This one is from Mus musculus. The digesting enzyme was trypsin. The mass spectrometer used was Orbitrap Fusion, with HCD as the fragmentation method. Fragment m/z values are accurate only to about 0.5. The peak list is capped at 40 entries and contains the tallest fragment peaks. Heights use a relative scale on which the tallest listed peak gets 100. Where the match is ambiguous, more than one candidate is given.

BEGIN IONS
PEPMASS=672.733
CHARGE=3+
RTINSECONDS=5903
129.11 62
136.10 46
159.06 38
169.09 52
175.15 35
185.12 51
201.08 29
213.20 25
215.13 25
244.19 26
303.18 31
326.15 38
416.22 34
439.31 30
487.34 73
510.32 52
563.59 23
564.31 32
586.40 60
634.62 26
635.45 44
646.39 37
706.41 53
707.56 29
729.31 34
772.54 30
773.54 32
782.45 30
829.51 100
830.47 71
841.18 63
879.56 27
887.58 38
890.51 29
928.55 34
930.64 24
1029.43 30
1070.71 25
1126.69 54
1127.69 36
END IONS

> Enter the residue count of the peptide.
20 residues in total.

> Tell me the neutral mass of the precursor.
2015.177 Da, found by subtracting 1.00728 from the m/z and multiplying the difference by 3.

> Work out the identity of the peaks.
y_1 +R = 175.15 | y_2 +Q = 303.18 | y_3 +L = 416.22 | y_4 +A = 487.34 | y_4^2 = 244.19 | y_5 +V = 586.40 | y_7 +VS = 772.54 | y_8 +G = 829.51 | y_9 +V = 928.55 | y_11 +PT = 1126.69 | y_11^2 = 564.31 | b_2 +LA = 185.12 | b_7 = 706.41 | b_9 +LA = 890.51 | b_11-H2O = 1070.71 | b_7 M+1 = 707.56 | y_11 M+1 = 1127.69

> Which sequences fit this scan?
- LAPVPLDLAPTVGVSVALQR [very high]

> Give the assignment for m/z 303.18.
The peak at m/z 303.18 belongs to y_2, i.e. the last 2 residues (QR), charge 1+.

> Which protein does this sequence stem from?
Centrosomal protein of 120 kDa (Cep120, Q7TSG1), residues 321 to 340.